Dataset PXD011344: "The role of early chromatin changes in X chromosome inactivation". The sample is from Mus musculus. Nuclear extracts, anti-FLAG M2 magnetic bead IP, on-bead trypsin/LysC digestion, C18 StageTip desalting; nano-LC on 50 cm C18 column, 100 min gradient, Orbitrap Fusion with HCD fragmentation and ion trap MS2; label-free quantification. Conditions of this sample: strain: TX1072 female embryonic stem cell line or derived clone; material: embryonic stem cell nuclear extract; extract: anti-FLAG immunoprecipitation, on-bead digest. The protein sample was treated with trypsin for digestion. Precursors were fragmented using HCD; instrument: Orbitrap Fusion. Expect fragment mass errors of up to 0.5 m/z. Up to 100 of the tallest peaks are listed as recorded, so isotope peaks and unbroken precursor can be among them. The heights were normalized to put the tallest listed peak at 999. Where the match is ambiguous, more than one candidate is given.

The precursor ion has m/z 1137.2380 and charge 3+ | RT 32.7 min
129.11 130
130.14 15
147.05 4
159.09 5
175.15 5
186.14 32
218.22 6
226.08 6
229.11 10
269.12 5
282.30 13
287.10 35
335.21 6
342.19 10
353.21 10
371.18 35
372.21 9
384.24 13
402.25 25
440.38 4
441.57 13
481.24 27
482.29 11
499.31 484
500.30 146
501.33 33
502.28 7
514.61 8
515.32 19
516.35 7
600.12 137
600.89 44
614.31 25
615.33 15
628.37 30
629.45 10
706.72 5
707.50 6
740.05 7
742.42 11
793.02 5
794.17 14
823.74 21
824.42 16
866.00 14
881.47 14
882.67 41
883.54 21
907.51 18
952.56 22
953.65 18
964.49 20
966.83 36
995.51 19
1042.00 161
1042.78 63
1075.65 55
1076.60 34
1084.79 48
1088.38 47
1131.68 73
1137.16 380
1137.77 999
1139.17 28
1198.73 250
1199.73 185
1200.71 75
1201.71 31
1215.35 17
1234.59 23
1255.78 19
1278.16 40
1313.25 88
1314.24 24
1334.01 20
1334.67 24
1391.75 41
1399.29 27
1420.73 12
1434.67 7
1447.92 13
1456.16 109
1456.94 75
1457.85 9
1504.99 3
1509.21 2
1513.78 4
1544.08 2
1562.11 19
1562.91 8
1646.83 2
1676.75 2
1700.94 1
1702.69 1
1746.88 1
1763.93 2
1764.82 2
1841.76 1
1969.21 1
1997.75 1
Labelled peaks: nothing assigned
Suggested sequence: unassigned
Neutral mass: 3408.692 Da